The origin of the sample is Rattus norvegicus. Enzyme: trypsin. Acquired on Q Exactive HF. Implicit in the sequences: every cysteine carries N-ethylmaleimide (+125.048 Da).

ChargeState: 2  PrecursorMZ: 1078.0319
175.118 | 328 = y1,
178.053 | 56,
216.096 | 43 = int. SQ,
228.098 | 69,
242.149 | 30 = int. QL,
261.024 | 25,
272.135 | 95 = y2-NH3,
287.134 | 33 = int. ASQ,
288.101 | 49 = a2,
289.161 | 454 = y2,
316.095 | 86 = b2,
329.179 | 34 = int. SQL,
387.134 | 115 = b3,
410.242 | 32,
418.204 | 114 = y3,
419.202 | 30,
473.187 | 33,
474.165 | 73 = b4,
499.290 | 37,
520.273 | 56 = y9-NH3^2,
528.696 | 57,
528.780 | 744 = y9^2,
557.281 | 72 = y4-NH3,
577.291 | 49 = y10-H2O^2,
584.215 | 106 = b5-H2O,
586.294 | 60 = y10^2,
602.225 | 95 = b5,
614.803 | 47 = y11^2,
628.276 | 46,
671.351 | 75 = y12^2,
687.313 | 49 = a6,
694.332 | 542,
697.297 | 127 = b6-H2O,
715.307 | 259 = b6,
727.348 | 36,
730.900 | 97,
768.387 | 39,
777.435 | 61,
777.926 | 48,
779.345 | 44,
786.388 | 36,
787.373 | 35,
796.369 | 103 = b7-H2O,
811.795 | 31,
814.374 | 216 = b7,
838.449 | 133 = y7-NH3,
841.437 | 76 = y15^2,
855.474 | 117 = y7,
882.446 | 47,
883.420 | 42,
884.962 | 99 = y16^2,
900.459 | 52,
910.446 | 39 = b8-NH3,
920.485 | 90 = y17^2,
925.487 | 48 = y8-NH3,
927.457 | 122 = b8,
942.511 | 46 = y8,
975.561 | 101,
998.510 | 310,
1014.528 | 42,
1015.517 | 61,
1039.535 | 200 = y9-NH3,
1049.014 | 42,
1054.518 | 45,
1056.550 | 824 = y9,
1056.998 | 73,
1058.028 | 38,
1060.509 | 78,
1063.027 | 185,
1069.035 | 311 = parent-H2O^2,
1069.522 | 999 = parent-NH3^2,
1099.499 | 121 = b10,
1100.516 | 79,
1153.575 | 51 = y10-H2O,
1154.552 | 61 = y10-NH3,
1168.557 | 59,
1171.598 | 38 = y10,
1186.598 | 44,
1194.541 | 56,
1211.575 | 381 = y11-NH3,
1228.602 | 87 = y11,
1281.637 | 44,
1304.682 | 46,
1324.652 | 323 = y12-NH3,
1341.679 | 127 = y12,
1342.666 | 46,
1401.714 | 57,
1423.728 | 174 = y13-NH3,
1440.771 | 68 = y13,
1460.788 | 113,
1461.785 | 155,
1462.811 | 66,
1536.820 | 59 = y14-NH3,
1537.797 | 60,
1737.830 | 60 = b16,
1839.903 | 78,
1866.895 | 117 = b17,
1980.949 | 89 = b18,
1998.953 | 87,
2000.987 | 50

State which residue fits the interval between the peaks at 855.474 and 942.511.
The spacing of 87.037 matches serine (S), whose residue mass is 87.032.

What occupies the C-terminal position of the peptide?
R, that is, arginine.

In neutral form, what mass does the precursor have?
With 1.00728 as the proton mass, (m/z − 1.00728) × 2 = 2154.049 Da.

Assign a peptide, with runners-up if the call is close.
SCASQLVLGDNSPALRENR
Estimated confidence: 0.99
Also possible: nothing close